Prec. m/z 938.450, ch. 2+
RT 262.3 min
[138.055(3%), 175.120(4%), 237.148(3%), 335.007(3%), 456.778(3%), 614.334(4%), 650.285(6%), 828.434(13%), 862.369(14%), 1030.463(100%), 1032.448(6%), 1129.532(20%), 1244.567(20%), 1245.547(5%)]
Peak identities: 175.120 (y1 +R), 650.285 (y6), 862.369 (y8 +PD), 1030.463 (y10 +PA), 1129.532 (y11 +V), 1244.567 (y12 +D), 614.334 (b7-H2O), 828.434 (b9-H2O)
Top candidate: GFLGTGVDVPAPDMGTGER
ID confidence: fairly high
Also possible: n/a
PTMs: none | Chemical formula: C80H126N22O28S | Calculated mass: 1874.8833 Da | Matched intensity: 88%

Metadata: Sample: Trichoplax sp. H2. Proteins were digested with trypsin. Which instrument and fragmentation? Q Exactive and HCD.